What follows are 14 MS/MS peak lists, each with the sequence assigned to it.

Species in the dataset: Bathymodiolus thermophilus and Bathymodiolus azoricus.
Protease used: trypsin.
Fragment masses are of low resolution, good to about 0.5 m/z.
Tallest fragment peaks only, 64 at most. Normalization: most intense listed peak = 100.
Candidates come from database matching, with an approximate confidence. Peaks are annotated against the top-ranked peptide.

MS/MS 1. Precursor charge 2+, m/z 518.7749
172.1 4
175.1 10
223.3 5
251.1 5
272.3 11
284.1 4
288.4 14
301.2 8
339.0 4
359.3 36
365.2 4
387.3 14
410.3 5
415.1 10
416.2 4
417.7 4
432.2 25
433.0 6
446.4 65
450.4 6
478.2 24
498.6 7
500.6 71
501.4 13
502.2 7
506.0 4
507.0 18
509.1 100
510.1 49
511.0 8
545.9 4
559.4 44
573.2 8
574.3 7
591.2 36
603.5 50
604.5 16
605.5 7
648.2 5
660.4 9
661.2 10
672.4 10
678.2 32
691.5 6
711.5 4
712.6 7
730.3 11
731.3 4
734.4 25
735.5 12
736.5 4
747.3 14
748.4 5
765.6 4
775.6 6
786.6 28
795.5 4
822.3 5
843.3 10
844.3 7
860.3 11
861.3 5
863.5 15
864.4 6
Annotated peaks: y1 +R at 175.1, y2 +P at 272.3, y3 +S at 359.3, y4 +S at 446.4, y5 +I at 559.4, y6 +L at 672.4, y7 +N at 786.6, b2 +SY at 251.1, b3 +N at 365.2, b4 +L at 478.2, b5 +I at 591.2, b6 +S at 678.2, b7 +S at 765.6, b6-H2O at 660.4, a2 at 223.3
Top candidate: SYNLISSPR
Estimated probability: 99%
Intensity explained: 33%; Bonds covered: 7 of 8; Measured neutral mass: 1035.535 Da

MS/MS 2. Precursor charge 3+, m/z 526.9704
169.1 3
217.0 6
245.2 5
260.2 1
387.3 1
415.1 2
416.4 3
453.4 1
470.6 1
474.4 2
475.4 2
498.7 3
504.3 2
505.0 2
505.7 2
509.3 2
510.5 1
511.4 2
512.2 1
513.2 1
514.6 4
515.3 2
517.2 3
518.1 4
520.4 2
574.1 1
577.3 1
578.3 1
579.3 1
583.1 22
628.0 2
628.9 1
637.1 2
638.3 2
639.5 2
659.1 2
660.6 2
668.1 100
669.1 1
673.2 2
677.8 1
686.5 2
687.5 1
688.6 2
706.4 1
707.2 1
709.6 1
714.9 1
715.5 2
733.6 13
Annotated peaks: y4 at 518.1, y7 2+ +ISI at 416.4, y10 2+ +PVH at 583.1, y11 2+ +I at 639.5, y12 2+ +G at 668.1, y13 2+ +M at 733.6, b2 +IM at 245.2, b4 +GI at 415.1, a2 at 217.0
Top candidate: IMGIPVHISIEEIK
Estimated probability: 99%
Intensity explained: 69%; Bonds covered: 6 of 13; Measured neutral mass: 1577.889 Da

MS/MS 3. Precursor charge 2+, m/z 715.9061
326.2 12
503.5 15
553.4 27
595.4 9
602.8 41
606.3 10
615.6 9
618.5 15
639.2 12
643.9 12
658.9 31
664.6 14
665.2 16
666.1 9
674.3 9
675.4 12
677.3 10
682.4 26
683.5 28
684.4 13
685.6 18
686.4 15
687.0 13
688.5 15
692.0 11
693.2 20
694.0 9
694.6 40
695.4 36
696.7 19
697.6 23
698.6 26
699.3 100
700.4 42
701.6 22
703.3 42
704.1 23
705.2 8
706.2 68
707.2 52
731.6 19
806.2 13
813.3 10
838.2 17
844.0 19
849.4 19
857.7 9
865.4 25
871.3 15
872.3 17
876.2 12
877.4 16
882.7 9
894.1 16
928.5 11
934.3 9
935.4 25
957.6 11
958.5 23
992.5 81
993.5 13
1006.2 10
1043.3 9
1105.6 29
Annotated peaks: y5 at 618.5, y6 +I at 731.6, y8 +GM(+15.99) at 935.4, y9 +G at 992.5, y10 +L at 1105.6, y11 2+ +V at 602.8, b3 +LLV at 326.2, b8 at 813.3, b9 +D at 928.5, b7-H2O at 682.4, b6 or y10 2+ at 553.4, y9 iso1 at 993.5
Top candidate: LLVLGGM(+15.99)IDNTIR
Estimated probability: 99%
Intensity explained: 23%; Bonds covered: 7 of 12; Measured neutral mass: 1429.798 Da

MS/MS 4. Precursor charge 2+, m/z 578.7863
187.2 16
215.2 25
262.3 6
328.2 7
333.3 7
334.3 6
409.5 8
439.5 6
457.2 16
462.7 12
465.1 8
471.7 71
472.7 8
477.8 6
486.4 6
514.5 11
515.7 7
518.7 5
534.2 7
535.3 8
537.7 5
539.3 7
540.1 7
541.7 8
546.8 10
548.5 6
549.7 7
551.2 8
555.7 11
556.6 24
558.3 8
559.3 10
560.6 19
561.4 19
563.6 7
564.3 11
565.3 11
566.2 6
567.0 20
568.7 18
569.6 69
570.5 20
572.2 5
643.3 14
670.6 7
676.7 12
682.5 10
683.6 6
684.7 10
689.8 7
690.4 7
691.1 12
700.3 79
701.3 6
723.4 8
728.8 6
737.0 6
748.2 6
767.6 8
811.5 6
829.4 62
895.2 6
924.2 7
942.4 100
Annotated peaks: y2 +SR at 262.3, y5 +SFM(+15.99) at 643.3, y6 +G at 700.3, y7 +E at 829.4, y8 +I at 942.4, y8 2+ at 471.7, b2 +TI at 215.2, b3 +I at 328.2, b4 +E at 457.2, y8-H2O 2+ at 462.7, a2 at 187.2, parent-H2O 2+ at 569.6, y6 iso1 at 701.3
Top candidate: TIIEGSFM(+15.99)SR
Estimated probability: 99%
Intensity explained: 51%; Bonds covered: 5 of 9; Measured neutral mass: 1155.558 Da

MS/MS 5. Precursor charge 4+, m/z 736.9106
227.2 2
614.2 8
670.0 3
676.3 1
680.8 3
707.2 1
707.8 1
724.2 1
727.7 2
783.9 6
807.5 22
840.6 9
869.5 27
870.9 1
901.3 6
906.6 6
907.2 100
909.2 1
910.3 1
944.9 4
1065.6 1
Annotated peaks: y9 at 1065.6, y18 3+ at 670.0, y23 3+ at 840.6, y24 3+ +S at 869.5, y25 3+ +L at 907.2, y26 3+ +L at 944.9, b2 +IL at 227.2
Top candidate: ILLSVADIIAEHGAEIAYPTQTLHIQK
Estimated probability: 90%
Intensity explained: 71%; Bonds covered: 6 of 26; Measured neutral mass: 2943.613 Da

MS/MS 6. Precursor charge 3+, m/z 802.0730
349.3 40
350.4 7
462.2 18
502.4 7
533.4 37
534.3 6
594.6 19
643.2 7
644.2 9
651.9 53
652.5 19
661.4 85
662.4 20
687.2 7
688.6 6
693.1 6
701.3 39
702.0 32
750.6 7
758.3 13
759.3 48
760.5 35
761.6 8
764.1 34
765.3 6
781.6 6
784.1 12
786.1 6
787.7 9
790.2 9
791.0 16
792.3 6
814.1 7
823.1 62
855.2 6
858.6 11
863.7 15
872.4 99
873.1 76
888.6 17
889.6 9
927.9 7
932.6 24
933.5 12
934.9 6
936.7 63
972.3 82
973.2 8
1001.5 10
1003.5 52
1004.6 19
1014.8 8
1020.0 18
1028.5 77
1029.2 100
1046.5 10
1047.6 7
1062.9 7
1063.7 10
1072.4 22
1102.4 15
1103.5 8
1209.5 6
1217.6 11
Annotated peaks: y3 +SSR at 349.3, y4 +I at 462.2, y5 +A at 533.4, y6 +Q at 661.4, y7 +V at 760.5, y8 +Q at 888.6, y9 2+ +D at 502.4, y11 +DV at 1217.6, y16 2+ at 934.9, y20 3+ at 764.1, b9 at 1001.5, b10 2+ +W at 594.6, b11 2+ +D at 651.9, b12 2+ +V at 701.3, b14 2+ +DQ at 823.1, b15 2+ +V at 872.4, b16 2+ +Q at 936.7, b17 2+ +A at 972.3, b18 2+ +I at 1028.5, b19 2+ +S at 1072.4, b14-H2O 2+ at 814.1, y13 2+ or b13 2+ at 759.3, y9 or y17 2+ at 1003.5, y3 iso1 at 350.4, y5 iso1 at 534.3, y6 iso1 at 662.4, y7 iso1 at 761.6, y8 iso1 at 889.6
Top candidate: DGILHHLTNWDVDQVQAISSR
Estimated probability: 99%
Intensity explained: 64%; Bonds covered: 13 of 20; Measured neutral mass: 2403.197 Da

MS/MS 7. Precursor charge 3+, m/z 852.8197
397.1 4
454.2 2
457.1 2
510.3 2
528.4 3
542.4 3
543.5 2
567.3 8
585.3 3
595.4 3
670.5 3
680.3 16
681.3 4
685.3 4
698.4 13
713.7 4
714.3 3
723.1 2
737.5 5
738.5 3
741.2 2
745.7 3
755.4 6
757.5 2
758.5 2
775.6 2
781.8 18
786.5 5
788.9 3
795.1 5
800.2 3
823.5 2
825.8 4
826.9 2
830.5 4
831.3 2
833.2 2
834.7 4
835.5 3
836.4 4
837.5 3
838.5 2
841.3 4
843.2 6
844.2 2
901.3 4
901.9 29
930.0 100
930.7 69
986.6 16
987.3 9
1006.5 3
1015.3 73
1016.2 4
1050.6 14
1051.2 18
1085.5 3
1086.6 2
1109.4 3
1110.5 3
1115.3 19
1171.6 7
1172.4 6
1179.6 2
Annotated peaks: y5 at 542.4, y7 +SK at 757.5, y11 at 1085.5, y16 2+ at 795.1, y18 2+ +VN at 901.9, y19 2+ +G at 930.0, y20 2+ +I at 986.6, y21 2+ +G at 1015.3, y22 2+ +A at 1050.6, y23 2+ +E at 1115.3, y24 3+ +I at 781.8, b5 at 528.4, b6 +G at 585.3, b7 +I at 698.4, b8 +G at 755.4, b6-H2O at 567.3, b14 2+ or b7-H2O at 680.3, y11 iso1 at 1086.6
Top candidate: ITIEAGIGVNYGGLIGVTASKPINAK
Estimated probability: 99%
Intensity explained: 59%; Bonds covered: 11 of 25; Measured neutral mass: 2555.437 Da

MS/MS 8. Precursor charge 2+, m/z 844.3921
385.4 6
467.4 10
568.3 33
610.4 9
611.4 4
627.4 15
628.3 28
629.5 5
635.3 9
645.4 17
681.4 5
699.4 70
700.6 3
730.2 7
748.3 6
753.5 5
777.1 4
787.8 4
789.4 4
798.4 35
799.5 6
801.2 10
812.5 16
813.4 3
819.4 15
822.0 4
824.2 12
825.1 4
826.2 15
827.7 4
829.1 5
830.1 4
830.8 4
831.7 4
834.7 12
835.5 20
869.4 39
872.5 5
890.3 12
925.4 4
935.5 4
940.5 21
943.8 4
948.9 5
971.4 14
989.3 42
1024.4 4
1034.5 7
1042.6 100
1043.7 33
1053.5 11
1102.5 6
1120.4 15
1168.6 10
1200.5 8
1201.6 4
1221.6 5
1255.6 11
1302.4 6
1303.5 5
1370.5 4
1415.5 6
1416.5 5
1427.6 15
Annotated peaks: y3 +YER at 467.4, y4 +T at 568.3, y5 +M at 699.4, y6 +V at 798.4, y7 +A at 869.4, y8 +A at 940.5, y9 +L at 1053.5, y10 +D at 1168.6, y11 +S at 1255.6, y11 2+ at 628.3, y13 +GD at 1427.6, b6 at 635.3, b7 +L at 748.3, b8 +A at 819.4, b9 +A at 890.3, b10 +V at 989.3, b12 +MT at 1221.6, y5-H2O at 681.4, b7-H2O at 730.2, b9-H2O at 872.5, b10-H2O at 971.4, b11-H2O at 1102.5, parent-H2O 2+ at 835.5, y6 iso1 at 799.5
Top candidate: M(+15.99)LGDSDLAAVMTYER
Estimated probability: 90%
Intensity explained: 53%; Bonds covered: 10 of 14; Measured neutral mass: 1686.770 Da

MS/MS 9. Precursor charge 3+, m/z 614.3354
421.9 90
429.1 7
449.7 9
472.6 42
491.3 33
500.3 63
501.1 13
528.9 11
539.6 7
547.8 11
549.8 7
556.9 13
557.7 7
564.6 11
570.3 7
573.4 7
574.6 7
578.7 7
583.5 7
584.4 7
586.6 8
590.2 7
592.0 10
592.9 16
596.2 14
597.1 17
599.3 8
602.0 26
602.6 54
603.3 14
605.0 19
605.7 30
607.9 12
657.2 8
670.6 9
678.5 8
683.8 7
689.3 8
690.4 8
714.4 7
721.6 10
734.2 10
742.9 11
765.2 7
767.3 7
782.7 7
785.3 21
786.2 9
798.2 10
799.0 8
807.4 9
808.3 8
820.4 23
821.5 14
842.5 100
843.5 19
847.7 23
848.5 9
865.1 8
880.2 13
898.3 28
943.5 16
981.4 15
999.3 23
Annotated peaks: y5 at 573.4, y8 +PAT at 842.5, y8 2+ at 421.9, y9 +T at 943.5, y9 2+ at 472.6, y10 2+ +I at 528.9, y11 2+ +A at 564.6, y13 2+ +EV at 678.5, y14 2+ +E at 742.9, b7 at 714.4, b8 +A at 785.3, b9 +I at 898.3, b9 2+ at 449.7, b10 2+ +T at 500.3, b12 2+ +PA at 584.4, b8-H2O at 767.3, b10-H2O at 981.4, b10-H2O 2+ at 491.3, b8 iso1 at 786.2, y8 iso1 at 843.5
Top candidate: EGGIEEVAITPATDIVVK
Estimated probability: 90%
Intensity explained: 48%; Bonds covered: 8 of 17; Measured neutral mass: 1839.984 Da

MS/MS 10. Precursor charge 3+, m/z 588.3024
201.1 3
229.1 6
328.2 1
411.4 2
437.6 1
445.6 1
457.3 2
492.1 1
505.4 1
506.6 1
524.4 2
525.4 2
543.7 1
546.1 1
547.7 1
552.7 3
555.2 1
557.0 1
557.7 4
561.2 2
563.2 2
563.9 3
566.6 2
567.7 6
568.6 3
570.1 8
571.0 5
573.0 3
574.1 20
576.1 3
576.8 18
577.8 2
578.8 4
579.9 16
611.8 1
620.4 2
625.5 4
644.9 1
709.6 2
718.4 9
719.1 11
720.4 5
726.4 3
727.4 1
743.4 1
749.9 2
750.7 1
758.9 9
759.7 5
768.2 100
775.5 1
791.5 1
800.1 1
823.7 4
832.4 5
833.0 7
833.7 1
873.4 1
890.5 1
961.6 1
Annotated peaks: y5 at 625.5, y6 +T at 726.4, y13 2+ at 768.2, y14 2+ +E at 832.4, b2 +VE at 229.1, b10 2+ at 570.1, b11 2+ +T at 620.4, a2 at 201.1, b6 or y12 2+ at 718.4, y6 iso1 at 727.4
Top candidate: VEVFKDGDFTTIYTK
Estimated probability: 99%
Intensity explained: 45%; Bonds covered: 5 of 14; Measured neutral mass: 1761.885 Da

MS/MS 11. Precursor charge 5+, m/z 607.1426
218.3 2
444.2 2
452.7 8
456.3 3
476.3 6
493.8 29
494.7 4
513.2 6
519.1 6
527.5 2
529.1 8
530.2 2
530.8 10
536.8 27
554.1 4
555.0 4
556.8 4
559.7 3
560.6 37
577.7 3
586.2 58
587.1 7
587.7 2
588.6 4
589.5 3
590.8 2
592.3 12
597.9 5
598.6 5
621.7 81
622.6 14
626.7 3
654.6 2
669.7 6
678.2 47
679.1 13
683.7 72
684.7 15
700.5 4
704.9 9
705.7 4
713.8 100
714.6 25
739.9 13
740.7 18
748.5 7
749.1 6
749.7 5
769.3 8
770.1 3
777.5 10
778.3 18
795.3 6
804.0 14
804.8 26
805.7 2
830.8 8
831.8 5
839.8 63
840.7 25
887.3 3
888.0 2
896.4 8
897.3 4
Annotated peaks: y2 +AK at 218.3, y5 +VKD at 560.6, y11 2+ at 586.2, y13 2+ +LA at 678.2, y14 2+ +A at 713.8, y15 2+ +Q at 777.5, b13 2+ at 683.7, b14 2+ +L at 739.9, b15 2+ +Q at 804.0, b16 2+ +A at 839.8, b17 2+ +L at 896.4, b18 3+ or y12 2+ at 621.7
Top candidate: ANLLDKKPLSVADLQALANAVDNPVKDAK
Estimated probability: 90%
Intensity explained: 55%; Bonds covered: 8 of 28; Measured neutral mass: 3030.677 Da

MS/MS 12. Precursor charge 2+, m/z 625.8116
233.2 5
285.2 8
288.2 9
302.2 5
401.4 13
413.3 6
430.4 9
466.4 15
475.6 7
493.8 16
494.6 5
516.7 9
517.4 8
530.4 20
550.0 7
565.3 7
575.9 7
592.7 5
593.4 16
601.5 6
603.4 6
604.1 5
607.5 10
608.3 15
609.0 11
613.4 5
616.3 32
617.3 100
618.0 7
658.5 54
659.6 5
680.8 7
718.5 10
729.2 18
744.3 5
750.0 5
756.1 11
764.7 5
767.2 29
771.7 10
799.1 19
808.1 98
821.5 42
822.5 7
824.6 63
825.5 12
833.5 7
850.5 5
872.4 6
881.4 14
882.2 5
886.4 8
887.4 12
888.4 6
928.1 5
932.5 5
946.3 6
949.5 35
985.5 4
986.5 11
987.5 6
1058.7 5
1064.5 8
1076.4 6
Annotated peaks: y2 +LR at 288.2, y3 +L at 401.4, y4 +E at 530.4, y5 +A at 601.5, y6 +G at 658.5, y7 +Y at 821.5, y8 +Q at 949.5, b2 +WD at 302.2, b3 +Q at 430.4, b4 +Y at 593.4, b7 +GAE at 850.5, y8-NH3 at 932.5, y8-H2O 2+ at 466.4, b3-NH3 at 413.3, b7-NH3 at 833.5, a4 at 565.3, parent-H2O 2+ at 617.3, y6 iso1 at 659.6, y7 iso1 at 822.5
Top candidate: WDQYGAELLR
Estimated probability: 99%
Intensity explained: 39%; Bonds covered: 7 of 9; Measured neutral mass: 1249.609 Da

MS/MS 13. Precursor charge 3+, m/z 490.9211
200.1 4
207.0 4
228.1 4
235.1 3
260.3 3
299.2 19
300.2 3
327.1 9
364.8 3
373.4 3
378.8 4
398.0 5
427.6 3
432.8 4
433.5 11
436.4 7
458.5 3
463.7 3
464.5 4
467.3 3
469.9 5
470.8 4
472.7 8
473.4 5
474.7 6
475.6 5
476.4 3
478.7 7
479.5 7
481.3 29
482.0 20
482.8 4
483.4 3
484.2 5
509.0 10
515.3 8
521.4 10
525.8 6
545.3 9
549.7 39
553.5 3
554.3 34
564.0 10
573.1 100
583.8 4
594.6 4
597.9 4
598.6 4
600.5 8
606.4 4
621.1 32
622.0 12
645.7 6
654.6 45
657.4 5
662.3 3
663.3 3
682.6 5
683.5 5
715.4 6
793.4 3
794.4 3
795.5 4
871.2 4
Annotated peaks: y2 +IK at 260.3, y3 +I at 373.4, y5 +LN at 600.5, y6 +D at 715.4, y10 2+ at 573.1, y11 2+ +Y at 654.6, b2 +YY at 327.1, b7 at 871.2, b9 2+ +LN at 549.7, y10-H2O 2+ at 564.0, a2 at 299.2
Top candidate: YYDKDADLNIIK
Estimated probability: 99%
Intensity explained: 41%; Bonds covered: 6 of 11; Measured neutral mass: 1469.741 Da

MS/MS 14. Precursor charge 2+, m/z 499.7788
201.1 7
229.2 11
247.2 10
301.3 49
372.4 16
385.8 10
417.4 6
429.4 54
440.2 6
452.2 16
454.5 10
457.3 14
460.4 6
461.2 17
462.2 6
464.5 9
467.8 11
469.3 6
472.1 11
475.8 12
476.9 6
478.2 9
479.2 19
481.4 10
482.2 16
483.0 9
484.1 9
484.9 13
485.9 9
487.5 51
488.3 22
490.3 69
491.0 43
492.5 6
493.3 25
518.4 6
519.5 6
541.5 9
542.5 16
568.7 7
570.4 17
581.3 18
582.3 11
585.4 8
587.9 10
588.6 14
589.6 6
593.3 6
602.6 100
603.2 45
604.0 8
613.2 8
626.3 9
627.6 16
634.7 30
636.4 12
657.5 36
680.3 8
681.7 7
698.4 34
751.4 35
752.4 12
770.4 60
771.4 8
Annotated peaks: y3 +PGK at 301.3, y4 +A at 372.4, y5 +G at 429.4, y6 +L at 542.5, y7 +D at 657.5, y8 +I at 770.4, y8 2+ at 385.8, b2 +LD at 229.2, b4 +ID at 457.3, b5 +L at 570.4, b7 +GA at 698.4, a2 at 201.1, y8 iso1 at 771.4
Top candidate: LDIDLGAPGK
Estimated probability: 99%
Intensity explained: 28%; Bonds covered: 6 of 9; Measured neutral mass: 997.543 Da